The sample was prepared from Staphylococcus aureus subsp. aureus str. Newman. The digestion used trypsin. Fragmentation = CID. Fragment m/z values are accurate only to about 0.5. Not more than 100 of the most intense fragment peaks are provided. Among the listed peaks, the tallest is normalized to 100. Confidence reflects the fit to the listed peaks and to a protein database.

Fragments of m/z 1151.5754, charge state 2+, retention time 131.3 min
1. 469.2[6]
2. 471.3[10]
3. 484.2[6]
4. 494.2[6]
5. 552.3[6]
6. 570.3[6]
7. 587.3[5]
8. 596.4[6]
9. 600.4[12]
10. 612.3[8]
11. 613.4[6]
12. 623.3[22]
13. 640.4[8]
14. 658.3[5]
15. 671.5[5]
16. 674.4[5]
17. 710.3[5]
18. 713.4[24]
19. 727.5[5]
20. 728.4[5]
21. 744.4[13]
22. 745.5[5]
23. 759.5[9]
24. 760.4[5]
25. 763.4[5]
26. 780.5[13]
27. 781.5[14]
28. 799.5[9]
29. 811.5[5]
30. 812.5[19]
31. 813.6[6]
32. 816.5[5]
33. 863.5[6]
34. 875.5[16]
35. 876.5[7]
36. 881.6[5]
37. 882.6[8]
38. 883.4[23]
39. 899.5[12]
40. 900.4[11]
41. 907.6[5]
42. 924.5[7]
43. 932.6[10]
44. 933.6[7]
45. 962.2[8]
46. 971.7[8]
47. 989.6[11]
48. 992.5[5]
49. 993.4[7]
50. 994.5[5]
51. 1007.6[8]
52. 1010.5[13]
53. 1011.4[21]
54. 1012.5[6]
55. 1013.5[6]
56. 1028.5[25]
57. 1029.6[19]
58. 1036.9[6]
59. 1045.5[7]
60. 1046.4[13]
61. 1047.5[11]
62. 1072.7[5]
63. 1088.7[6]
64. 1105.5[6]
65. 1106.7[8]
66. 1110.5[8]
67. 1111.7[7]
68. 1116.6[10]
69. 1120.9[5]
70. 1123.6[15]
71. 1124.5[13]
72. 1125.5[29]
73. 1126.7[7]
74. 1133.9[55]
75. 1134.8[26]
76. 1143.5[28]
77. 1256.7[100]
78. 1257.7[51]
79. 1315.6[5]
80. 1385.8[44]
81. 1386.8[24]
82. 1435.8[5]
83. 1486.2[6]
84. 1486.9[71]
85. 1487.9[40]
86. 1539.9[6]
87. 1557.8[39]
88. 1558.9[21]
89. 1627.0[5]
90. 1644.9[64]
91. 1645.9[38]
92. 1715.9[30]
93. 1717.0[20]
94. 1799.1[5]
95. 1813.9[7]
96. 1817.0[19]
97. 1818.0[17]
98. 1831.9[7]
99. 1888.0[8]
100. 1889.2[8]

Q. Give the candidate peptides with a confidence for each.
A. {"QSQAATASATELPYAVLEAMGGK[+8.0142]": "99%"}

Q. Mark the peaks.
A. 469.2 (b5-NH3) | 471.3 (y5) | 570.3 (b6-NH3) | 587.3 (b6) | 600.4 (y6) | 640.4 (b7-H2O) | 658.3 (b7) | 713.4 (y7) | 727.5 (b8-H2O) | 744.4 (y14++) | 799.5 (b9-NH3) | 812.5 (y8) | 813.6 (y8 isotope) | 816.5 (b9) | 883.4 (y9) | 899.5 (b10-H2O) | 1028.5 (b11-H2O) | 1046.4 (b11) | 1047.5 (b11 isotope) | 1143.5 (y11) | 1256.7 (y12) | 1257.7 (y12 isotope) | 1385.8 (y13) | 1386.8 (y13 isotope) | 1486.9 (y14) | 1487.9 (y14 isotope) | 1539.9 (y15-H2O) | 1557.8 (y15) | 1558.9 (y15 isotope) | 1627.0 (y16-H2O) | 1644.9 (y16) | 1645.9 (y16 isotope) | 1715.9 (y17) | 1717.0 (y17 isotope) | 1799.1 (y18-H2O) | 1813.9 (b18-H2O) | 1817.0 (y18) | 1818.0 (y18 isotope) | 1831.9 (b18) | 1888.0 (y19)

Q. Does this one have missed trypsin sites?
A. Zero.

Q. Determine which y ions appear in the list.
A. y5, y6, y7, y8, y9, y11, y12, y13, y14, y15, y16, y17, y18 and y19.

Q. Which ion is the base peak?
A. Identity of m/z 1256.7: y12 - the last 12 residues (LPYAVLEAMGGK), charge 1+.